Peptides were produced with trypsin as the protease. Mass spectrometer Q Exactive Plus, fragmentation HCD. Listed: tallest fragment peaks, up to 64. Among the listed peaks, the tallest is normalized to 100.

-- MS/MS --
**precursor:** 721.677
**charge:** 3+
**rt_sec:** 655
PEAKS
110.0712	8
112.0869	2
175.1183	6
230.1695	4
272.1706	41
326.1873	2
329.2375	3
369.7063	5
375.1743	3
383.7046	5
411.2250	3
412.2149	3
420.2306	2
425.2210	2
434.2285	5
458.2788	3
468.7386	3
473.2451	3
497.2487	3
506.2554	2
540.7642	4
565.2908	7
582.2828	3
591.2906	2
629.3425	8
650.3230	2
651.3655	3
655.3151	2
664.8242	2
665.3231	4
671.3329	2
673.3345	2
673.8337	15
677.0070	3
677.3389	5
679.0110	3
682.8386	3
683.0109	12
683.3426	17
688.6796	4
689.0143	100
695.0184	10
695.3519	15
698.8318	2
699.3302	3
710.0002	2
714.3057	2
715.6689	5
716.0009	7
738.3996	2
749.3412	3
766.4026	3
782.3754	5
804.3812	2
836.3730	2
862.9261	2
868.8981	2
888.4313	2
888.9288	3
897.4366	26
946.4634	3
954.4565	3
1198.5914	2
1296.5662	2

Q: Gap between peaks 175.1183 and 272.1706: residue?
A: Subtraction gives 97.0523, which matches the residue mass of proline (P) (97.0528).

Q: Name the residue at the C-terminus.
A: R (arginine).

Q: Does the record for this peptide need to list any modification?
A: Yes, record a TMT 6/10/11-plex tag on the N-terminus and phosphorylation on S16.

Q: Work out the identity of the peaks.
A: imm(H) = 110.0712 | imm(R-NH3) = 112.0869 | y1 = 175.1183 | tag ion = 230.1695 | y2 = 272.1706 | y6-H3PO4^2 = 326.1873 | b1 = 329.2375 | y7-H3PO4^2 = 369.7063 | y6^2 = 375.1743 | b5^2 = 383.7046 | b6-H2O^2 = 425.2210 | b6^2 = 434.2285 | b2 = 458.2788 | b7-H2O^2 = 468.7386 | b8-H2O^2 = 497.2487 | b8^2 = 506.2554 | b9-H2O^2 = 540.7642 | b10-H2O^2 = 591.2906 | b4 = 629.3425 | y13-H3PO4^2 = 650.3230 | y6-H3PO4 = 651.3655 | b11-H2O^2 = 655.3151 | precursor-H3PO4^3 = 689.0143 | b12-H2O^2 = 698.8318 | b12-NH3^2 = 699.3302 | precursor-H2O^3 = 715.6689 | precursor-NH3^3 = 716.0009 | y7-H3PO4 = 738.3996 | y6 = 749.3412 | b5 = 766.4026 | y16-H3PO4^2 = 804.3812 | y7 = 836.3730 | b15^2 = 862.9261 | y17-H3PO4^2 = 868.8981 | b16-H3PO4^2 = 897.4366 | y12-H3PO4 = 1198.5914 | y12 = 1296.5662

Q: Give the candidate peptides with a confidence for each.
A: (tmt)-VEGNHTSGSTQSPGRS(ph)PR
Posterior probability: 99%

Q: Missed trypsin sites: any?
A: 1: after R15.